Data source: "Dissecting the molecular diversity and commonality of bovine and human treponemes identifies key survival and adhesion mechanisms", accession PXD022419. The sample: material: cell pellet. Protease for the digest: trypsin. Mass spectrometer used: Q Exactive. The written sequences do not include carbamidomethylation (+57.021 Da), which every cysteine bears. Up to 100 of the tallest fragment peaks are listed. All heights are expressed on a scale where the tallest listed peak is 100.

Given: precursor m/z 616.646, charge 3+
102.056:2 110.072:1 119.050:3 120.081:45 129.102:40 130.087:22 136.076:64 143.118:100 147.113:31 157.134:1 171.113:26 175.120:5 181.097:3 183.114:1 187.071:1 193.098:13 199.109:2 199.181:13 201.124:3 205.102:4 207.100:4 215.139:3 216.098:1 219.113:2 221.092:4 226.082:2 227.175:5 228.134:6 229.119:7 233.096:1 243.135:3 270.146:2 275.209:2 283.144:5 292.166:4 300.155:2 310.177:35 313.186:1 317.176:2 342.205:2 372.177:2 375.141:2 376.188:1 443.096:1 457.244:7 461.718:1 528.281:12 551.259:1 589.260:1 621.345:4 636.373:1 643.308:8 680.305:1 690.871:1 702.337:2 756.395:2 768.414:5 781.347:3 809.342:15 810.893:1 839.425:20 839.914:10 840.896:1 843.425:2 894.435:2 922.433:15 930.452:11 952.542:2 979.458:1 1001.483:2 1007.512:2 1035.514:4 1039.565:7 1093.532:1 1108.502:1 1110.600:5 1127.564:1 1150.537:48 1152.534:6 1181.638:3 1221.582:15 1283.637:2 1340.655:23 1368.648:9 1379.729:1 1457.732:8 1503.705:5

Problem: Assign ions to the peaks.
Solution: 147.113 [y1], 310.177 [y2], 457.244 [y3], 528.281 [y4], 643.308 [y5], 756.395 [y6], 1127.564 [y9], 1457.732 [y12], 810.893 [y13^2+], 171.113 [b2], 228.134 [b3], 979.458 [b9], 129.102 [y1-18], 130.087 [y1-17], 292.166 [y2-18], 143.118 [a2], 187.071 [int. DA], 193.098 [int. GY-28], 199.181 [int. II-28], 201.124 [int. ID-28], 215.139 [int. EI-28], 219.113 [int. AF], 221.092 [int. GY], 227.175 [int. II], 229.119 [int. ID], 243.135 [int. EI], 300.155 [int. IDA], 342.205 [int. IID], 372.177 [int. EEI], 102.056 [immonium E], 120.081 [immonium F], 136.076 [immonium Y]

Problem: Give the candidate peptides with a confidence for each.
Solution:
* AVGYSSREEIIDAFYK	very high

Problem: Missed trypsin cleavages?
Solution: 1 missed: after R7.